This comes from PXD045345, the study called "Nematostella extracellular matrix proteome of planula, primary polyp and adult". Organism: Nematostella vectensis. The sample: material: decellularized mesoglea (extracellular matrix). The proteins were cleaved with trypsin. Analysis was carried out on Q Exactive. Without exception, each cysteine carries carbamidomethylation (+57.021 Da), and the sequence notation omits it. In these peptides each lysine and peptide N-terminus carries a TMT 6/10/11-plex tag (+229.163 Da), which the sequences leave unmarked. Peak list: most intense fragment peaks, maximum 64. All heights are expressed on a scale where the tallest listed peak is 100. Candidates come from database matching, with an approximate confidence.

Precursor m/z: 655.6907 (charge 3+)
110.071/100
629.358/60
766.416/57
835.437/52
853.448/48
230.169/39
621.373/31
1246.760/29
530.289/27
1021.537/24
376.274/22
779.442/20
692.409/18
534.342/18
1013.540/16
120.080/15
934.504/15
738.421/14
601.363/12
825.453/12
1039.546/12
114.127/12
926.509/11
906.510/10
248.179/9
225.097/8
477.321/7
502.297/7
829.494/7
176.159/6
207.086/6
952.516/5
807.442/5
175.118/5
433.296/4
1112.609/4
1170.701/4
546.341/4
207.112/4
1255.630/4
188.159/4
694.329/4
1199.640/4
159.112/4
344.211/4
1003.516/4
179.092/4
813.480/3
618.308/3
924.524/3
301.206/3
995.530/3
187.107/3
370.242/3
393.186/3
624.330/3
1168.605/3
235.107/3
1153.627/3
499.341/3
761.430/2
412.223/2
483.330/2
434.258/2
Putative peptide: GGWVHSVSFSASGTK
Match confidence: 99%
Chemical formula: C83[13C]8H139N21[15N]2O25; Calculated mass: 1964.0522 Da; Mass error: -1.0 ppm; Matched intensity: 83%; Cleavages seen: 13 of 14; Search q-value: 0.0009; From protein: Actin-related protein 2/3 complex subunit (NEMVEDRAFT_v1g236117, A7SZA7); Observed mass: 1964.050 Da; Residues the ladder does not order: G1-G2
Fragment assignments:
110.071  imm(H)
120.080  imm(F)
159.112  internal SV-CO
187.107  internal SV
207.086  internal HS-H2O
207.112  internal SF-CO
225.097  internal HS
230.169  intact tag
235.107  internal SF
344.211  b2
376.274  y1
477.321  y2
502.297  a3
530.289  b3
534.342  y3
601.363  a4
621.373  y4
629.358  b4
692.409  y5
738.421  a5
761.430  y6-H2O
766.416  b5
779.442  y6
825.453  a6
835.437  b6-H2O
853.448  b6
924.524  a7
926.509  y7
934.504  b7-H2O
952.516  b7
995.530  y8-H2O
1013.540  y8
1021.537  b8-H2O
1039.546  b8
1112.609  y9
1168.605  b9-H2O
1199.640  y10
1255.630  b10-H2O